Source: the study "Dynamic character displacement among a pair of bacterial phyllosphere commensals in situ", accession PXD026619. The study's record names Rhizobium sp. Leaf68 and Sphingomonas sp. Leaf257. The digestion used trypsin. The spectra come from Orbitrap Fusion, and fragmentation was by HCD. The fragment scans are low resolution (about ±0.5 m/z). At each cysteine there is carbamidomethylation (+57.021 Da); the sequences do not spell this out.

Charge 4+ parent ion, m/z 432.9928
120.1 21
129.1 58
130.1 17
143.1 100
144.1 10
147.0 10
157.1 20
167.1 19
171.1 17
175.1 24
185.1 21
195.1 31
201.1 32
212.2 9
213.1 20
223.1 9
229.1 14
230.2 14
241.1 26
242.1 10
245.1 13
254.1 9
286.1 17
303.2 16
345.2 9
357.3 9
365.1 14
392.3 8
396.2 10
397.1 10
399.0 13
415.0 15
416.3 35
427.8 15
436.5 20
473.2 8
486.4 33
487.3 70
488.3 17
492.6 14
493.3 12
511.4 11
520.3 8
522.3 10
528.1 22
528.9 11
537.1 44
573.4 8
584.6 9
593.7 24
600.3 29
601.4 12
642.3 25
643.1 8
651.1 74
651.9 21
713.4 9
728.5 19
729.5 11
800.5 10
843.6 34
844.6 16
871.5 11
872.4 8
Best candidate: EEGIDLTKDKLALQR
Estimated confidence: 99%
Competing matches: nothing close
Modified residues: none
Formula: C74H129N21O26
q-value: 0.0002
From protein: Chaperone protein DnaK (dnaK, A0A147J436)
Position in protein: 242-256
Neutral mass: 1727.942 Da
Order taken from the database: E2-I4, D5-L6
Peak assignments: y1-18 at 157.1 | y1 at 175.1 | b2-18 at 241.1 | y2-17 at 286.1 | y2 at 303.2 | y3 at 416.3 | y8^2+ at 486.4 | y4 at 487.3 | y4 13C at 488.3 | y9^2+ at 537.1 | y5 at 600.3 | y5 13C at 601.4 | y11^2+ at 651.1 | y6 at 728.5 | y6 13C at 729.5 | y14^2+ at 800.5 | y7 at 843.6 | y7 13C at 844.6